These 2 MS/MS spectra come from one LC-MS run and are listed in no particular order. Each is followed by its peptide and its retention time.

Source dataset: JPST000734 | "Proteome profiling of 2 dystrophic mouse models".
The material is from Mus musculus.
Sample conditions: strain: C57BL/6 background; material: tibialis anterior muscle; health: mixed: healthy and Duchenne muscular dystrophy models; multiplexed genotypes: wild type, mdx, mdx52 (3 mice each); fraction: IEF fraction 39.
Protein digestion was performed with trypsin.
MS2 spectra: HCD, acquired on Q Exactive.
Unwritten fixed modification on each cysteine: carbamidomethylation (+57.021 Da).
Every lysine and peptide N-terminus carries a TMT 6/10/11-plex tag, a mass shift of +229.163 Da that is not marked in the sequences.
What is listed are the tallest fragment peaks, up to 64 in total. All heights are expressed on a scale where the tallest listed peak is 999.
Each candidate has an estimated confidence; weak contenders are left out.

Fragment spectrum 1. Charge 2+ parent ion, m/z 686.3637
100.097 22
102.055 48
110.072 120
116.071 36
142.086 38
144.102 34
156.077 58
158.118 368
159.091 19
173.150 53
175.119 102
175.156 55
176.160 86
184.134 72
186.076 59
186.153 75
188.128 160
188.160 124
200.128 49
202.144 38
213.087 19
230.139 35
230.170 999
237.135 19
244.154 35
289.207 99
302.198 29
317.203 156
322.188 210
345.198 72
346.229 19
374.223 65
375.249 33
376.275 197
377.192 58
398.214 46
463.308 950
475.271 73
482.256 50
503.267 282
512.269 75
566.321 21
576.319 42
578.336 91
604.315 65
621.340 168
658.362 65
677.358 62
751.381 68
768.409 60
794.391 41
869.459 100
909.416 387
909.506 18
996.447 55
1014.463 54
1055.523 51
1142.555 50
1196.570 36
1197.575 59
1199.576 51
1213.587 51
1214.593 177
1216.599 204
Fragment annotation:
y1	376.275
y2	463.308
y3	578.336
y4	768.409
y5	869.459
y7	1055.523
b1	317.203
b2	374.223
b3	503.267
b4	604.315
b5	794.391
b6	909.416
b7	996.447
y4-17	751.381
a1	289.207
a2	346.229
a3	475.271
a4	576.319
precursor-18^2+	677.358
imm E	102.055
imm W	159.091
intact tag	230.170
Peptide matches:
1. SGETW[Trp->Kynurenin]DSK (high, 90%)
Recorded at 25.7 min

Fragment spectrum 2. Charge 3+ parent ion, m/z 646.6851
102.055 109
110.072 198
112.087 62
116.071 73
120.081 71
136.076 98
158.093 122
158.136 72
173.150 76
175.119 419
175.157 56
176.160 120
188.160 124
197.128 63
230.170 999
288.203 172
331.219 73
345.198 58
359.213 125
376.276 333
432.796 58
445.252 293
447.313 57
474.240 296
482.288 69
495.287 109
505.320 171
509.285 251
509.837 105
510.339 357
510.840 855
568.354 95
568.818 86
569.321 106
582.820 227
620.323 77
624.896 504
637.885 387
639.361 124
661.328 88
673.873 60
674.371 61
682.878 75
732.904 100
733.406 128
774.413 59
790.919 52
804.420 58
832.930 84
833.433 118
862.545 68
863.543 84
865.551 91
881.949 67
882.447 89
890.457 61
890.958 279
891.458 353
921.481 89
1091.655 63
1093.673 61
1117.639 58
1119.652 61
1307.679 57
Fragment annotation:
y1	175.119
y5	445.252
y7	661.328
y8	774.413
y9	921.481
y12^2+	732.904
b1	359.213
b2	474.240
b5^2+	509.285
b6^2+	582.820
b7^2+	639.361
b8^2+	682.878
b11^2+	804.420
b12^2+	832.930
y1-17	158.093
b8-18^2+	673.873
b8-17^2+	674.371
a1	331.219
imm E	102.055
imm R-17	112.087
imm F	120.081
intact tag	230.170
y12^2+ isotope	733.406
b12^2+ isotope	833.433
Peptide matches:
1. EDKGEFLSEGGGVR (very high, 99%)
Recorded at 35.0 min